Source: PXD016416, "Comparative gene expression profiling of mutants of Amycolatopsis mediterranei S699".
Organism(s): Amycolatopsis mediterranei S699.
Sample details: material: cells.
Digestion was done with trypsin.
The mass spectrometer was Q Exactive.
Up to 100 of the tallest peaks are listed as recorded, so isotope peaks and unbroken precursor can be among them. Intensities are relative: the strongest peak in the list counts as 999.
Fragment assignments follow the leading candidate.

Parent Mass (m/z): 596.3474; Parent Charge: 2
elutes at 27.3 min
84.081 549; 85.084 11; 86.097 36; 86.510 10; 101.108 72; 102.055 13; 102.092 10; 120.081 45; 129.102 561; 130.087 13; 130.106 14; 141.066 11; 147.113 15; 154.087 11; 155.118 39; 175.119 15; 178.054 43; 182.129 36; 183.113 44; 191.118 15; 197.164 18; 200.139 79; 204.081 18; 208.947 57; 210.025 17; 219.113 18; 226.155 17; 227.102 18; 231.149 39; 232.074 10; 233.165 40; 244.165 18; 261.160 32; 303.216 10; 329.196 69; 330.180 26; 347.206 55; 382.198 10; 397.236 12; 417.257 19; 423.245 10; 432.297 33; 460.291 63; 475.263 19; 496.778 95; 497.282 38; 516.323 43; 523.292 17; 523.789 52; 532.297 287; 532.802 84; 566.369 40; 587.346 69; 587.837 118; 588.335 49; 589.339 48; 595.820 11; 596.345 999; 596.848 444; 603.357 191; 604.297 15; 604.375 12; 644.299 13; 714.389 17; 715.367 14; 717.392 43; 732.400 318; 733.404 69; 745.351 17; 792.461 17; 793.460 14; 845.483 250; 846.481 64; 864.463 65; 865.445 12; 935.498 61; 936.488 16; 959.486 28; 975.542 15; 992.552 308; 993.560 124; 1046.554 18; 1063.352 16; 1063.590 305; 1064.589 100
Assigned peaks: 147.11 [y1] | 303.22 [y2] | 417.26 [y3] | 516.32 [y4] | 603.36 [y5] | 732.40 [y6] | 845.48 [y7] | 423.25 [y7++] | 992.55 [y8] | 496.78 [y8++] | 1063.59 [y9] | 532.30 [y9++] | 200.14 [b2] | 347.21 [b3] | 460.29 [b4] | 523.29 [b9++] | 129.10 [y1-H2O] | 130.09 [y1-NH3] | 714.39 [y6-H2O] | 715.37 [y6-NH3] | 1046.55 [y9-NH3] | 523.79 [y9-NH3++] | 182.13 [b2-H2O] | 183.11 [b2-NH3] | 329.20 [b3-H2O] | 330.18 [b3-NH3] | 101.11 [a1] | 432.30 [a4] | 587.84 [p-NH3++] | 596.35 [p++] | 191.12 [internal AF-CO] | 219.11 [internal AF] | 233.17 [internal FL-CO] | 261.16 [internal FL] | 84.08 [immonium K-NH3] | 86.10 [immonium L/I] | 102.06 [immonium E] | 120.08 [immonium F] | 85.08 [immonium K-NH3 iso1] | 130.11 [y1-H2O iso1] | 497.28 [y8++ iso1] | 532.80 [y9++ iso1] | 588.34 [p-NH3++ iso1] | 596.85 [p++ iso1] | 733.40 [y6 iso1] | 846.48 [y7 iso1] | 993.56 [y8 iso1] | 1064.59 [y9 iso1]
Peptide candidates:
  KAFLESVNRK, 99%
Modified residues: none
Chemical formula: C53H90N16O15
Mass error: +2.6 ppm
Bond coverage: 9 of 9
From protein: Dipeptide/oligopeptide ABC transporter periplasmic protein (RAM_41245, A0A9R0P5V1)
Species: Amycolatopsis mediterranei